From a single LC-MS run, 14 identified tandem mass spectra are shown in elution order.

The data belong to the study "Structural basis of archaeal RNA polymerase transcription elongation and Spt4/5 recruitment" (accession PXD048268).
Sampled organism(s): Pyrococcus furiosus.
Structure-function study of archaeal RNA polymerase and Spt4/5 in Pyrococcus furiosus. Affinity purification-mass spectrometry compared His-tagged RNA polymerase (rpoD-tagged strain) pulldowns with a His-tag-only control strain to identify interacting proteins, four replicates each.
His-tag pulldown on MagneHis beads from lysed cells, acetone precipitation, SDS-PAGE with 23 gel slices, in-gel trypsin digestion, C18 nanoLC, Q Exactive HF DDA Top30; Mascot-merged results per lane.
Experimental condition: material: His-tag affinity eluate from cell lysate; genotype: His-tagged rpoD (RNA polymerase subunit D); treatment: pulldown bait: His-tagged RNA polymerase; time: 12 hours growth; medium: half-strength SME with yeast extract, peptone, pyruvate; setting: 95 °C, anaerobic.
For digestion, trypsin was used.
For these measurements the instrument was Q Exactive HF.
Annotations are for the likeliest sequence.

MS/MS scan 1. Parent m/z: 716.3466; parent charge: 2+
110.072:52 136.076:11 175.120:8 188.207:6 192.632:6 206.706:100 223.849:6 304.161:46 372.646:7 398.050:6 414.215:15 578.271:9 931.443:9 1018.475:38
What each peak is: 110.072 (imm(H)) | 304.161 (y2) | 1018.475 (y9) | 414.215 (b3) | 136.076 (imm(Y)) | 578.271 (y10^2) | 931.443 (y8) | 175.120 (y1)
Sequences that fit:
  YIHSNAEVVDER - probable
Modifications: none | Cleavages seen: 5 of 11 | Precursor neutral mass: 1430.679 Da

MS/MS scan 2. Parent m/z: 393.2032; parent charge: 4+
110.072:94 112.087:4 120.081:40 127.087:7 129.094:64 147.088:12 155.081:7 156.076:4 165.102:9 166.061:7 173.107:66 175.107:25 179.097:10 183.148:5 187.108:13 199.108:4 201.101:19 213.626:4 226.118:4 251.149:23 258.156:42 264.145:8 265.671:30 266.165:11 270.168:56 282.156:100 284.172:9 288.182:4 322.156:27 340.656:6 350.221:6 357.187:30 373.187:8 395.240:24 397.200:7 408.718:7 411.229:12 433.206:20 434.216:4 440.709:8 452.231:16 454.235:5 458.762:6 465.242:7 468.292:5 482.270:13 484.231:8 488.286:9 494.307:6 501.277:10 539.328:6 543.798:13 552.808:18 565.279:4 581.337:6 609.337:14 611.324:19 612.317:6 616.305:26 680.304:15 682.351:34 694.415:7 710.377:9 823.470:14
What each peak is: 258.156 (y2-64) | 120.081 (imm(F)) | 322.156 (y2) | 616.305 (y5-64) | 452.231 (y8-64^2) | 680.304 (y5) | 501.277 (y4-64) | 373.187 (y3-64) | 484.231 (y8^2) | 440.709 (y7^2) | 397.200 (y6^2) | 408.718 (y7-64^2) | 340.656 (y5^2) | 112.087 (imm(R-17)) | 565.279 (y4)
Sequences that fit:
  VKEFVSSIDKDM(ox)R - probable
Modifications: oxidation on M12 | Cleavages seen: 6 of 12 | Precursor neutral mass: 1568.784 Da

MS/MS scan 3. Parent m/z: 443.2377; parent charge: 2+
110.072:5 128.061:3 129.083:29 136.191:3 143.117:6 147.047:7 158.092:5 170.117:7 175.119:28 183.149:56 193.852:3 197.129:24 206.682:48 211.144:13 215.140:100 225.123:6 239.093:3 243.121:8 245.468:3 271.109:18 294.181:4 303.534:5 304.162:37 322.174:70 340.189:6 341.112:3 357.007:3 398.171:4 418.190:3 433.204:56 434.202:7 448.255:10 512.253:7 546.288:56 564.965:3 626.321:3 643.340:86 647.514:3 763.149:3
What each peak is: 215.140 (a2) | 643.340 (y5) | 322.174 (y5^2) | 183.149 (internal IP-28) | 546.288 (y4) | 433.204 (y3) | 304.162 (y2) | 175.119 (y1) | 211.144 (internal IP) | 340.189 (b3) | 225.123 (b2-18) | 158.092 (y1-17) | 626.321 (y5-17)
Sequences that fit:
  EIPIEER - secure
Modifications: none | Cleavages seen: 5 of 6 | Precursor neutral mass: 884.461 Da

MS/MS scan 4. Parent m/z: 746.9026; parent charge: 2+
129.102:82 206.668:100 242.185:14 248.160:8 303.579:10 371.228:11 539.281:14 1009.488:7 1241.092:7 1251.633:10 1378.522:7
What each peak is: 129.102 (y1-18) | 242.185 (b2) | 539.281 (y5) | 371.228 (b3) | 248.160 (y2) | 1009.488 (y9)
Sequences that fit:
  LKEIENQVFGSTK - probable
Modifications: none | Cleavages seen: 5 of 12 | Precursor neutral mass: 1491.791 Da

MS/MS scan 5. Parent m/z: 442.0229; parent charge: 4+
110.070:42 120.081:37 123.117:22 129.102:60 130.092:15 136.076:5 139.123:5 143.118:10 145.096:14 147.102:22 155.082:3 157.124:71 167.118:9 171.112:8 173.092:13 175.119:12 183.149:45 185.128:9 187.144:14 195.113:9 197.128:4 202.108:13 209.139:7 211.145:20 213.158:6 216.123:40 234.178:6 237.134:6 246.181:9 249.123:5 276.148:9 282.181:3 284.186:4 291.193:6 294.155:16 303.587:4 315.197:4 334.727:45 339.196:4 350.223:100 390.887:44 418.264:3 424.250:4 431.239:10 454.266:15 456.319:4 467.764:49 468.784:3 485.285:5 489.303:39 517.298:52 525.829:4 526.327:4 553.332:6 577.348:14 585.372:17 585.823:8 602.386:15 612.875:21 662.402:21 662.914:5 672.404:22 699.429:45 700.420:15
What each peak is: 129.102 (y1-18) | 612.875 (y12^2) | 662.402 (y13^2) | 145.096 (a2) | 577.348 (y11^2) | 173.092 (b2) | 246.181 (y2) | 424.250 (b5-18) | 456.319 (y4) | 155.082 (b2-18)
Sequences that fit:
  ATIGVVAGGGRLEKPLVK - probable
Modifications: none | Cleavages seen: 6 of 17 | Precursor neutral mass: 1764.062 Da
Apparently also in the isolation window: AIPIATAVK (2+, m/z 442.29): 185.128 (b2) | 282.181 (b3) | 418.264 (y4) | 489.303 (y5) | 602.386 (y6)

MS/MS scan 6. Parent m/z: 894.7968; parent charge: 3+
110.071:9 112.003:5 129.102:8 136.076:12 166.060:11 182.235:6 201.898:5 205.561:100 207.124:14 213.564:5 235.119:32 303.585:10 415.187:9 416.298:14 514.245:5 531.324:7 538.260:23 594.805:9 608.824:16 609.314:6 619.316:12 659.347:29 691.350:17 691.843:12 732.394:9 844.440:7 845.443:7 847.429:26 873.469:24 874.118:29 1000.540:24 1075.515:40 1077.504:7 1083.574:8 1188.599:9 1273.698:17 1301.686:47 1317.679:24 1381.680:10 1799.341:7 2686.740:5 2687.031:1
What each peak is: 1301.686 (b11) | 1075.515 (b9) | 235.119 (internal PH) | 659.347 (y12-64^2) | 847.429 (b7) | 1000.540 (y9) | 538.260 (b9^2) | 691.350 (y12^2) | 207.124 (internal PH-28) | 416.298 (y3) | 619.316 (b5) | 136.076 (imm(Y)) | 1381.680 (y12) | 594.805 (b10^2) | 732.394 (b6) | 1188.599 (b10) | 110.071 (imm(H)) | 129.102 (y1-18) | 1083.574 (y10-64) | 531.324 (y4) | 844.440 (y7)
Sequences that fit:
  RAEYVIDNNLLPHM(ox)GVSPEDRIK - probable
Modifications: oxidation on M14 | Cleavages seen: 10 of 22 | Precursor neutral mass: 2681.369 Da

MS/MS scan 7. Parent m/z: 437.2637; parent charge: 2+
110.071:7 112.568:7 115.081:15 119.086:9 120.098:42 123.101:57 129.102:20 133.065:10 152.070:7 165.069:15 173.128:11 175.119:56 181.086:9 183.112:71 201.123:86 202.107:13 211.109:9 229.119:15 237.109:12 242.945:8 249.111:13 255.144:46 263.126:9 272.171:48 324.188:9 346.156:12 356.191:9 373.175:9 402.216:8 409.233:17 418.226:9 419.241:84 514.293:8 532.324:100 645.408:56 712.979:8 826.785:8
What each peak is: 532.324 (y4) | 201.123 (a2) | 419.241 (y3) | 645.408 (y5) | 175.119 (y1) | 272.171 (y2) | 255.144 (y2-17) | 229.119 (b2) | 211.109 (b2-18) | 324.188 (b3-18) | 402.216 (y3-17)
Sequences that fit:
  EVILFPR - secure
Modifications: none | Cleavages seen: 5 of 6 | Precursor neutral mass: 872.513 Da

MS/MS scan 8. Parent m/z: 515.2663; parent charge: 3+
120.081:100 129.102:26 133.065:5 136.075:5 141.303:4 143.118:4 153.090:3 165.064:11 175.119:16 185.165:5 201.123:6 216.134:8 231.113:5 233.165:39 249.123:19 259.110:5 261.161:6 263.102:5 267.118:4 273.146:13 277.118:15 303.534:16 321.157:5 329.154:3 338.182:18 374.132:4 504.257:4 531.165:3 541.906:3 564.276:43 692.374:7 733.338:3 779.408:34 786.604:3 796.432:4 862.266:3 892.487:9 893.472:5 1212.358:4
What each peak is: 120.081 (imm(F)) | 564.276 (y4) | 233.165 (a2) | 779.408 (y6) | 249.123 (internal FE-28) | 338.182 (y2) | 175.119 (y1) | 277.118 (internal FE) | 892.487 (y7) | 216.134 (internal SK) | 692.374 (y5) | 201.123 (internal IS) | 261.161 (b2) | 259.110 (internal FE-18) | 321.157 (y2-17) | 136.075 (imm(Y)) | 263.102 (internal FD) | 504.257 (y8^2)
Sequences that fit:
  LFEFDISKPEYR - secure
Modifications: none | Cleavages seen: 8 of 11 | Precursor neutral mass: 1542.777 Da

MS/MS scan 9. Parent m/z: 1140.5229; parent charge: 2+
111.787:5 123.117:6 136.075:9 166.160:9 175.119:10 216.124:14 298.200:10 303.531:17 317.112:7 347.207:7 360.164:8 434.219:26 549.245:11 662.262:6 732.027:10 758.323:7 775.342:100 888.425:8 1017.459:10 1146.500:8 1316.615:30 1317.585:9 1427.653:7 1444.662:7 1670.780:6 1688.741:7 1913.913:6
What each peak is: 775.342 (y6) | 1316.615 (y11) | 434.219 (y3) | 549.245 (y4) | 1017.459 (y8) | 175.119 (y1) | 136.075 (imm(Y)) | 888.425 (y7) | 1146.500 (y9) | 758.323 (y6-17) | 1427.653 (y12-17) | 1444.662 (y12) | 1670.780 (y15-17)
Sequences that fit:
  ISDNYGSVQGLEEIPEDMQR - probable
Modifications: none | Cleavages seen: 9 of 19 | Precursor neutral mass: 2279.031 Da

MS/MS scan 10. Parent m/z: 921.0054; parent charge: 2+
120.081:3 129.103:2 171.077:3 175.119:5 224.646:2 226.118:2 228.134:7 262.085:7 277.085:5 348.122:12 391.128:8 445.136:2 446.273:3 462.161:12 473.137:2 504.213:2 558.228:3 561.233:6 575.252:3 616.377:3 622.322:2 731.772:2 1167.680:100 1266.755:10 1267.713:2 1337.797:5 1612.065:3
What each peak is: 1167.680 (y12) | 348.122 (internal M(ox)EA) | 1266.755 (y13) | 391.128 (internal NM(ox)E) | 262.085 (internal NM(ox)) | 228.134 (b2) | 175.119 (y1) | 1337.797 (y14) | 277.085 (internal M(ox)E) | 575.252 (b5) | 558.228 (b5-17) | 616.377 (y6) | 446.273 (y4) | 504.213 (b4) | 226.118 (internal PAG)
Sequences that fit:
  INM(ox)EAVPAGNIVAVTGLR - probable
Modifications: oxidation on M3 | Cleavages seen: 7 of 17 | Precursor neutral mass: 1839.996 Da

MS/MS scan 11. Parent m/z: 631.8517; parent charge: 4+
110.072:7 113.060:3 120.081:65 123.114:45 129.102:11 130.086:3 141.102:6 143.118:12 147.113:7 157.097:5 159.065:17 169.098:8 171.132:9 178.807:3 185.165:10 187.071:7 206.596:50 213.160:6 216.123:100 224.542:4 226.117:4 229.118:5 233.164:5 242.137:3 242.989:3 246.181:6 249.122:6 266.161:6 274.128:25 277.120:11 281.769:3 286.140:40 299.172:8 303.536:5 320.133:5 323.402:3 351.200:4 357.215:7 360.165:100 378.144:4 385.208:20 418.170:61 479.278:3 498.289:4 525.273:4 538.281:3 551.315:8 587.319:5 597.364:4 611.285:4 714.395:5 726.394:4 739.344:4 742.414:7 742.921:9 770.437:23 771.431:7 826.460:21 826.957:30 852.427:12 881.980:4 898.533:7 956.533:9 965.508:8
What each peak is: 120.081 (imm(F)) | 286.140 (b3) | 826.957 (y15^2 13C) | 770.437 (y7) | 826.460 (y15^2) | 385.208 (b4) | 129.102 (a2) | 742.921 (y13^2 13C) | 299.172 (internal IQG) | 551.315 (y15^3) | 147.113 (y1) | 110.072 (imm(H)) | 898.533 (y8) | 742.414 (y13^2) | 357.215 (y3-18) | 246.181 (y2) | 157.097 (b2) | 881.980 (y16-18^2) | 597.364 (b6) | 130.086 (y1-17)
Sequences that fit:
  VGEVVIFEPASTIFHKPIQGEVK - probable
Modifications: none | Cleavages seen: 10 of 22 | Precursor neutral mass: 2523.378 Da

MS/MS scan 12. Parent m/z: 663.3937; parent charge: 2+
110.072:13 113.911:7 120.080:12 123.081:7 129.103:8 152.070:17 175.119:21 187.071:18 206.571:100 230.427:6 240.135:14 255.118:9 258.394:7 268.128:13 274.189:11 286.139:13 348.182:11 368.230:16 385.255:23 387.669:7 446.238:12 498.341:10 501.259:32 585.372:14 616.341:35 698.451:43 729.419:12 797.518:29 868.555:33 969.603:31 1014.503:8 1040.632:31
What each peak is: 698.451 (y6) | 868.555 (y8) | 1040.632 (y10) | 969.603 (y9) | 797.518 (y7) | 385.255 (y3) | 175.119 (y1) | 187.071 (b2) | 368.230 (y3-17) | 585.372 (y5) | 268.128 (b3-18) | 286.139 (b3) | 498.341 (y4)
Sequences that fit:
  EGVATAVLSIPIR - secure
Modifications: none | Cleavages seen: 10 of 12 | Precursor neutral mass: 1324.773 Da

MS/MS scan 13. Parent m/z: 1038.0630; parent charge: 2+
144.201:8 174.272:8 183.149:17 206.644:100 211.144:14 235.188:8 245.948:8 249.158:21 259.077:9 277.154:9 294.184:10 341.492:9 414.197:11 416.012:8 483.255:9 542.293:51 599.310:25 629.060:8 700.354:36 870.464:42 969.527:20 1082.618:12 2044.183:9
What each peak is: 542.293 (y6) | 870.464 (y10) | 700.354 (y8) | 599.310 (y7) | 249.158 (a2) | 969.527 (y11) | 183.149 (internal PL-28) | 211.144 (internal PL) | 1082.618 (y12) | 277.154 (b2) | 483.255 (internal PLTGN)
Sequences that fit:
  IYPLTGNAYIVGITGPPGSGK - probable
Modifications: none | Cleavages seen: 7 of 20 | Precursor neutral mass: 2074.111 Da

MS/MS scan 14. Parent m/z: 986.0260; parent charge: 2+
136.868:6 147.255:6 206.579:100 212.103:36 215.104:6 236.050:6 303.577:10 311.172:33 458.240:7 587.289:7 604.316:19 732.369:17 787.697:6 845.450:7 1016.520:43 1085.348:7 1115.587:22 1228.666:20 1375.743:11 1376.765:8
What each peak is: 1016.520 (y10) | 212.103 (internal PN) | 1115.587 (y11) | 1228.666 (y12) | 604.316 (y5) | 732.369 (y7) | 1375.743 (y13) | 845.450 (y8) | 587.289 (y5-17) | 215.104 (b2)
Sequences that fit:
  DVAPNVFLVGNLGAPQFGR - probable
Modifications: none | Cleavages seen: 8 of 18 | Precursor neutral mass: 1970.037 Da